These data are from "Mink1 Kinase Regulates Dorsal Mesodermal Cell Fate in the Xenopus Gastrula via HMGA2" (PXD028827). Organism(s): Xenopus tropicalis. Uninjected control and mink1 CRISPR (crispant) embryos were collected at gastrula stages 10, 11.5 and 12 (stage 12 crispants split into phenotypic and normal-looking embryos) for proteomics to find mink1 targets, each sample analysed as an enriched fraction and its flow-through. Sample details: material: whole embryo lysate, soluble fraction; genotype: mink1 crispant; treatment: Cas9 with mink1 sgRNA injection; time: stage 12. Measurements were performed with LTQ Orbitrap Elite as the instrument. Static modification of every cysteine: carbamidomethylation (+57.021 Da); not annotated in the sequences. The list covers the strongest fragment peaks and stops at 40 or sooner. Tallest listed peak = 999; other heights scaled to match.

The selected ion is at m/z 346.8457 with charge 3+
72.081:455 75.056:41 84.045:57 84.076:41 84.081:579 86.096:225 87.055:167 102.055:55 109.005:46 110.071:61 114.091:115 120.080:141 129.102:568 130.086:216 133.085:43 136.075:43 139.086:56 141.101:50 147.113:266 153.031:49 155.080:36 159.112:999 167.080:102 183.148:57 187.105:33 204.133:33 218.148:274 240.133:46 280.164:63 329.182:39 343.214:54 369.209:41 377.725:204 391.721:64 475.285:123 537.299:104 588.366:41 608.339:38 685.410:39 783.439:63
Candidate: SVS[Phospho]PIKEAK, confident, 99%
Mods: phosphorylation on S3
Elemental formula: C42H76N11O17P
Calculated monoisotopic mass: 1037.5158 Da
Error: -0.5 ppm
Intensity explained: 74%
Precursor neutral mass: 1037.515 Da
Fragment ions:
147.113: y1
218.148: y2
475.285: y4
588.366: y5
685.410: y6
343.214: y6²⁺
187.105: b2
129.102: y1-H2O
130.086: y1-NH3
329.182: y3-H2O
377.725: y7-H3PO4²⁺
159.112: a2
72.081: immonium V
84.045: immonium E-H2O
84.081: immonium K-NH3
86.096: immonium L/I
102.055: immonium E